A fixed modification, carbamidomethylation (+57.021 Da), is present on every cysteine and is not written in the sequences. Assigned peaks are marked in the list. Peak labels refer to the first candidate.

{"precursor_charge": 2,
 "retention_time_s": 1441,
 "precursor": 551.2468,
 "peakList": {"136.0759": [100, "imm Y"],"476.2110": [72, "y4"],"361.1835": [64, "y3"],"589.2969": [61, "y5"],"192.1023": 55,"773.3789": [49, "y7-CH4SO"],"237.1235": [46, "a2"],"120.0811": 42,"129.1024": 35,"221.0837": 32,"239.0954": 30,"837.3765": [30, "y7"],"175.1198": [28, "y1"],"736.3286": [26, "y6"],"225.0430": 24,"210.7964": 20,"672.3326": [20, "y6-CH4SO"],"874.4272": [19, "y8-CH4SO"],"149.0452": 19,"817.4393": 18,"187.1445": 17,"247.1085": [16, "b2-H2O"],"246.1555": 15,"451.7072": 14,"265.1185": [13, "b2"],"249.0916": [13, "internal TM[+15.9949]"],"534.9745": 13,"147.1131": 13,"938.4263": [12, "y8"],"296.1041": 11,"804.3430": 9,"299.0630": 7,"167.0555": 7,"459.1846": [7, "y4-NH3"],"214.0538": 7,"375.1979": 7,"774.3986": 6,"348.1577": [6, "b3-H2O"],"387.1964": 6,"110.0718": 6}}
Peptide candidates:
1. YTTM[+15.9949]IN[+0.9840]GER	99%
Theoretical neutral mass: 1100.4808 Da | Share of listed intensity explained: 59% | Species: Clostridioides difficile | Measured neutral mass: 1100.479 Da | Order not shown by the fragments: G7-E8

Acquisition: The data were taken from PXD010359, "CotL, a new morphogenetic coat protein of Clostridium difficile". Sample from Clostridioides difficile 630. Conditions of this sample: strain: 630; material: spores; extract: total spore proteins, urea 8 M. enzyme=trypsin. The spectra come from Q Exactive HF, and fragmentation was by HCD.